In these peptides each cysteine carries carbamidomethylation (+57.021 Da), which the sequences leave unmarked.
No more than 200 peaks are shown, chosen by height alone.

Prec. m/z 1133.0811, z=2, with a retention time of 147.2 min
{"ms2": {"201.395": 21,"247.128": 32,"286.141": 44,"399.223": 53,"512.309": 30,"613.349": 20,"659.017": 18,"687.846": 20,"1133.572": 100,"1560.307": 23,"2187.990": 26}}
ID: DGLILTSQGPGTSFEFALAIVE - possible, 60%
Neutral mass: 2264.148 Da
Peaks accounted for: y2 = 247.128; b3 = 286.141; b4 = 399.223; b5 = 512.309; b6 = 613.349

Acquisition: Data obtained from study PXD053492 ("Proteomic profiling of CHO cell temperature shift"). This one is from Cricetulus griseus. Sample conditions: strain: CHO-K1 (monoclonal antibody producing); material: cells; medium: SFM-II; treatment: temperature shift to 31 °C. The protease here was trypsin. Run on Orbitrap Eclipse, fragmented with HCD.